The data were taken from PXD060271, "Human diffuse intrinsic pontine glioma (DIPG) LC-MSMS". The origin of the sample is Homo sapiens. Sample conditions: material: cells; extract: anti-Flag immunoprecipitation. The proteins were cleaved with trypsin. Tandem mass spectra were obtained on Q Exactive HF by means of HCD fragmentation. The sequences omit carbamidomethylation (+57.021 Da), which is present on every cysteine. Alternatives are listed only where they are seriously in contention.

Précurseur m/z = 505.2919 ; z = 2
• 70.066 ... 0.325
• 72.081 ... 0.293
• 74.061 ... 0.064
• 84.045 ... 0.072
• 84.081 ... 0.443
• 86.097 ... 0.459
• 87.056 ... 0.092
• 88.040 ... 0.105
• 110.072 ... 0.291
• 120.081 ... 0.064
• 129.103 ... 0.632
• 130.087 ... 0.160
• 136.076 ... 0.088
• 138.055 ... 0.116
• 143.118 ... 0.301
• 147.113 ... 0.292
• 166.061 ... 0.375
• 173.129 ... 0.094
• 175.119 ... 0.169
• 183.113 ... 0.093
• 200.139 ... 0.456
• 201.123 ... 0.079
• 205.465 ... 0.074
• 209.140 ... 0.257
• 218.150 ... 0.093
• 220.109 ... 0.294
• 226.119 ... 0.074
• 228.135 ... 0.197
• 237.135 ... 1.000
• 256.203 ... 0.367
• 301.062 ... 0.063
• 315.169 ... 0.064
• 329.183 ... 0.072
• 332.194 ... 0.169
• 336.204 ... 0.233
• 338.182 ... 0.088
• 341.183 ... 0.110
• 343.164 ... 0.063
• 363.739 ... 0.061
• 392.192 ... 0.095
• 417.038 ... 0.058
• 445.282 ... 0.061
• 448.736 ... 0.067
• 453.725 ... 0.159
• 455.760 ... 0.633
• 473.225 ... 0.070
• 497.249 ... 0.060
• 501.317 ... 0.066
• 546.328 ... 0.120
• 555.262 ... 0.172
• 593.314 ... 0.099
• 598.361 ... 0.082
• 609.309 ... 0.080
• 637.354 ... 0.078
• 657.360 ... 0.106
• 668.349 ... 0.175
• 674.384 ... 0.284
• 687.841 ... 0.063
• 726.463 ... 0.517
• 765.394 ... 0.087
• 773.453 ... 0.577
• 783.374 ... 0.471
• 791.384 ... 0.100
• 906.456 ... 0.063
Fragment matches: 147.113 y1 +K, 218.150 y2 +A, 332.194 y3 +N, 445.282 y4 +I, 546.328 y5 +T, 674.384 y6 +Q, 773.453 y7 +V, 455.760 y8++ +H, 237.135 b2 +VH, 336.204 b3 +V, 129.103 y1-H2O, 130.087 y1-NH3, 200.139 y2-H2O, 201.123 y2-NH3, 315.169 y3-NH3, 657.360 y6-NH3, 329.183 y6-NH3++, 209.140 a2, 228.135 int. VQ, 72.081 immonium V, 74.061 immonium T, 84.045 immonium Q-NH3, 84.081 immonium K-NH3, 86.097 immonium L/I, 87.056 immonium N, 110.072 immonium H
Top hit: VHVQTINAK, probability 0.99
Precursor error: -2.4 ppm
Intensity explained: 57%
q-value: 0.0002
Source protein: HAUS augmin-like complex subunit 2 (HAUS2, Q9NVX0)
Protein positions: 227-235
Species: Homo sapiens
Residues whose order the peaks leave open: none